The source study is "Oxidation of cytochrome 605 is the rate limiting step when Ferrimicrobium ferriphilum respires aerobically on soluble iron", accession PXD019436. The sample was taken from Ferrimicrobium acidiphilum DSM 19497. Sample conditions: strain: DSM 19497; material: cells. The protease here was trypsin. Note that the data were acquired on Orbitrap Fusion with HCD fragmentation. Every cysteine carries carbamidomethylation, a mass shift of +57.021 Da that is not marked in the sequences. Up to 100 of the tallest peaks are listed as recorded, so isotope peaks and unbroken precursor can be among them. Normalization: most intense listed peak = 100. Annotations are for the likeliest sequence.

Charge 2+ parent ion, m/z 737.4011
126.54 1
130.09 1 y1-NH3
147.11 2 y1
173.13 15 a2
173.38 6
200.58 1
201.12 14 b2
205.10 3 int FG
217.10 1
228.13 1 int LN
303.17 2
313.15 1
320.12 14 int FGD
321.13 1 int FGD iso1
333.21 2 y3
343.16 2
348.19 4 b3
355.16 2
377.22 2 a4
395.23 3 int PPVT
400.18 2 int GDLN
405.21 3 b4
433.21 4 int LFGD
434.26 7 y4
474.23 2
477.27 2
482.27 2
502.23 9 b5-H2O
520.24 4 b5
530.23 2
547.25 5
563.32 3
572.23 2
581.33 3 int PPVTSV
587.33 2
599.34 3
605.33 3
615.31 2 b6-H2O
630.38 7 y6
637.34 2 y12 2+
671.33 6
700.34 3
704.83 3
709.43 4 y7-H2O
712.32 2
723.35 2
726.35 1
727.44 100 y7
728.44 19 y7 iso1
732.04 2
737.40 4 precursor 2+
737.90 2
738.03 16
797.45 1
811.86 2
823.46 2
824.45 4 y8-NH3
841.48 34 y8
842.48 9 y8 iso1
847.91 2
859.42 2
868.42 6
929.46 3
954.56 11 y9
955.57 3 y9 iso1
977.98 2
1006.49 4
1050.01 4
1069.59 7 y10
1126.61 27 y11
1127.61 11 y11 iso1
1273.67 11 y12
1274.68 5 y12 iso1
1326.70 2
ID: SLFGDLNPPVTSVK
Conf.: almost certain
Close rivals: none in contention
PTMs: none | Elemental formula: C67H108N16O21 | Theoretical neutral mass: 1472.7875 Da | Error: +0.1 ppm | Intensity explained: 77% | Bond coverage: 10 of 13 | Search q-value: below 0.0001 | Taxon: Ferrimicrobium acidiphilum | Observed mass: 1472.788 Da | Order not fixed by the main ion series: S1-L2, P9-V10, S12-V13